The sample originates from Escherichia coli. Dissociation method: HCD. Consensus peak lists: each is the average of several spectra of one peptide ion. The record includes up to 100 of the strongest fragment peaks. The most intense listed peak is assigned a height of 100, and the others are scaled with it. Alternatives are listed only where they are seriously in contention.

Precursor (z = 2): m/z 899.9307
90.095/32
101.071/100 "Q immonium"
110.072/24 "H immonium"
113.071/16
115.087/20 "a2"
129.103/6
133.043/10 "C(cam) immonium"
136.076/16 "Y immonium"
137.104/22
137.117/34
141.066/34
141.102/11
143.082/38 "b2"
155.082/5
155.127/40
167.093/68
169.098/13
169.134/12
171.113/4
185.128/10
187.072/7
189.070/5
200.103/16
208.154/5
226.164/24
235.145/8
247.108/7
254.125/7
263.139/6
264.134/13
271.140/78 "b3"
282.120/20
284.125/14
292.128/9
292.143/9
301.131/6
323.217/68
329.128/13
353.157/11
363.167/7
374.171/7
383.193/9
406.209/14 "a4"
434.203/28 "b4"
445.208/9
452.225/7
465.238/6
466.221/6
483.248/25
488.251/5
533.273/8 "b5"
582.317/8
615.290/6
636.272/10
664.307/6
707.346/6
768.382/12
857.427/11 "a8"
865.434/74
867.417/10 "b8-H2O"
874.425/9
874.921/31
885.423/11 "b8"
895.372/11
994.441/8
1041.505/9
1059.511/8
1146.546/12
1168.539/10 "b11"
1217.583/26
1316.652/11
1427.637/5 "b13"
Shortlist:
#1 AAQYVASH(+57.02)PGEVC(+57.02)PAK(+57.02) | 0.55
#2 AAQYVASH(+57.02)PGE(+57.02)VC(+57.02)PAK | 0.35
Taxon: Escherichia coli